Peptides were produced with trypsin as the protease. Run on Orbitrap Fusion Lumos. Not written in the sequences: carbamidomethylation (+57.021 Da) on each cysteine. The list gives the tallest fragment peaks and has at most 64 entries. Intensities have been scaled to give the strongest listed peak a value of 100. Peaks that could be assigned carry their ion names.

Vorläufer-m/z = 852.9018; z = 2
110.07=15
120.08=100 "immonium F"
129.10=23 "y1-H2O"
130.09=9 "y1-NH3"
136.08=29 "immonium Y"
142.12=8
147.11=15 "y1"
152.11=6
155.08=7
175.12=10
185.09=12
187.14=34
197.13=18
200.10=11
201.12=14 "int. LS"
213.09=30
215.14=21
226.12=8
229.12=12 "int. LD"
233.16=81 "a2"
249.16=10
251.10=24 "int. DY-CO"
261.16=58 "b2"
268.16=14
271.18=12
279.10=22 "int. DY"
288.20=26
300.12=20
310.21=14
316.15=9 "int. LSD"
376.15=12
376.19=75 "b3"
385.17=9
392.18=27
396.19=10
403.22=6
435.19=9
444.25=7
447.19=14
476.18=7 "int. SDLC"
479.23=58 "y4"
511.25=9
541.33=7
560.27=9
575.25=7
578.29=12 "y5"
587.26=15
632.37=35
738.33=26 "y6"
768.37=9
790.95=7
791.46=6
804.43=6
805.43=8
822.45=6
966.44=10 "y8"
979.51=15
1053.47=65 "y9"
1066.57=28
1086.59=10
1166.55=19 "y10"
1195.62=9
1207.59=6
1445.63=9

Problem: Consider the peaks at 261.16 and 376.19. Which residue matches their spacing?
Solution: Spacing 115.03 -> aspartate (D), residue mass 115.03.

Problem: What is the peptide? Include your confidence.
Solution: FLDYLSDLCVSMNK (99%)

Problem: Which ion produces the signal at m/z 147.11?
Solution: That's y1 at m/z 147.11, in other words the last residue (K), charge 1+.